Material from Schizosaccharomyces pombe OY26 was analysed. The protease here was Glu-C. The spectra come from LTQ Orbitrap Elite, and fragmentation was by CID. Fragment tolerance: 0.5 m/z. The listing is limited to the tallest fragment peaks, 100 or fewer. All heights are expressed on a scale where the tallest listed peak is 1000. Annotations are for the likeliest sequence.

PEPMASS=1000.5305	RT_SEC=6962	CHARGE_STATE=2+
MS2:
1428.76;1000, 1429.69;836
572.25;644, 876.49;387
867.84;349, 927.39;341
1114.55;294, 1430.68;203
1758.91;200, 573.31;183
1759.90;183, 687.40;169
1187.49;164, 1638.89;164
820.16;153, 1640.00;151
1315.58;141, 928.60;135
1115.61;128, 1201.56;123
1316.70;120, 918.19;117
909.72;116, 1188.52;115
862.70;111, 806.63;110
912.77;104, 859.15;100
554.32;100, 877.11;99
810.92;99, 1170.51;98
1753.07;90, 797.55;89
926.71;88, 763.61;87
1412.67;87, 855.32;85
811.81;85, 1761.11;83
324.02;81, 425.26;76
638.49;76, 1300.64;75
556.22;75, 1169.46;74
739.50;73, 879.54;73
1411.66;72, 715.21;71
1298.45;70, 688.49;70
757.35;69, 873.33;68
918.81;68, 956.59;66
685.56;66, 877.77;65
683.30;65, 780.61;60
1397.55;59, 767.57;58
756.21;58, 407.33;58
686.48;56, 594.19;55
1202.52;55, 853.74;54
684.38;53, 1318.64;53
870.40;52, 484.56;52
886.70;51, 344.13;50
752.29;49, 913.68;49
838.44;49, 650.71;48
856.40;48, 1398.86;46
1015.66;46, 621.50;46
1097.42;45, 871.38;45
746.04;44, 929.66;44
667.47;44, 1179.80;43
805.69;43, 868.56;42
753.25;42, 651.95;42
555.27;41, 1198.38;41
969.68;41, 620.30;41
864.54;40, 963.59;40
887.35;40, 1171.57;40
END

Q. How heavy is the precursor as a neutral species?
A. M = (m/z − 1.00728) × 2 = 1999.046 Da.

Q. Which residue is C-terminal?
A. Glutamate, symbol E.

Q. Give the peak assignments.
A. 572.25: y_5; 685.56: y_6 +L; 1758.91: y_16; 683.30: b_6; 797.55: b_7 +N; 1114.55: b_10 +MSV; 1201.56: b_11 +S; 1315.58: b_12 +N; 1428.76: b_13 +L; 763.61: b_14++ +P; 1638.89: b_15 +L; 820.16: b_15++; 876.49: b_16++ +L; 344.13: y_3-H2O; 554.32: y_5-H2O; 667.47: y_6-H2O; 868.56: y_8-H2O; 1300.64: y_12-NH3; 1411.66: b_13-NH3; 573.31: y_5 iso1; 1115.61: b_10 iso1; 1202.52: b_11 iso1; 1316.70: b_12 iso1; 1429.69: b_13 iso1; 1640.00: b_15 iso1; 1759.90: y_16 iso1

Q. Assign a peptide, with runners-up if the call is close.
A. KIPTGWNMSVSNLPLLTE (very high, 99%)

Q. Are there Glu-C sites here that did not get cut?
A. Count: 0.

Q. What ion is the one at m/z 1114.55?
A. mz=1114.55; ion=b_10; description=the first 10 residues (KIPTGWNMSV), charge 1+